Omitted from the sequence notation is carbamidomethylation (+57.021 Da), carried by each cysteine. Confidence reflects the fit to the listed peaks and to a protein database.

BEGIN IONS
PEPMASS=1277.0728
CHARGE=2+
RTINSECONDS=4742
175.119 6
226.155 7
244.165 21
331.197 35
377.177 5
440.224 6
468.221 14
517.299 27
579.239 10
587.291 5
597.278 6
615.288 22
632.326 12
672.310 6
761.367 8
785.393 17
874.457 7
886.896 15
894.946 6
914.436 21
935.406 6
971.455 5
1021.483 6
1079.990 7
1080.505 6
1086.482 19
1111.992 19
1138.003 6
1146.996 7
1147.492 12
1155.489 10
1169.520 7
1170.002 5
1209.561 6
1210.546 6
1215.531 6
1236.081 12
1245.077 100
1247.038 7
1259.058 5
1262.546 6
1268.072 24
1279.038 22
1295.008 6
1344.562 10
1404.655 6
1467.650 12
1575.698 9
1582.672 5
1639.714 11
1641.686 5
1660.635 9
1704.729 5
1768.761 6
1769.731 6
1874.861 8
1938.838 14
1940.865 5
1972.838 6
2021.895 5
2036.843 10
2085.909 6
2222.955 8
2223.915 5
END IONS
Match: SKDHFGLEGDEESTM[+15.9949]LEDSVSPK [very strong, 99%]
Modified residues: oxidation on M15
Formula: C106H165N27O44S
Calculated monoisotopic mass: 2552.1224 Da
Error: +3.4 ppm
Matched intensity: 70%
Bonds covered: 17 of 22
Measured neutral mass: 2552.131 Da
Stretches of unproven order: S1-K2, D3-H4, S13-T14, S19-V20, P22-K23
Peak annotations: {"parent-CH4SO(2+)": 1245.077, "y3": 331.197, "y5": 517.299, "parent-H2O(2+)": 1268.072, "b5": 615.288, "b8": 914.436, "y2": 244.165, "b10": 1086.482, "b7": 785.393, "b4": 468.221, "y18": 1938.838, "y13": 1467.650, "y6": 632.326, "y15": 1639.714, "b18": 2036.843, "b21(2+)": 1155.489, "b12": 1344.562, "y15-CH4SO": 1575.698, "y7": 761.367, "b20": 2222.955, "y18-CH4SO": 1874.861, "y21(2+)": 1169.520, "y2-H2O": 226.155, "y8": 874.457, "y19": 2085.909, "y11": 1209.561, "b11": 1215.531, "b6": 672.310, "y9": 1021.483, "y16": 1768.761, "a4": 440.224, "b18-CH4SO": 1972.838, "b5-H2O": 597.278, "a5": 587.291, "b9": 971.455, "y14": 1582.672}

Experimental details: Species of origin: Homo sapiens. The peptides result from digestion with trypsin. How were the ions fragmented? By HCD.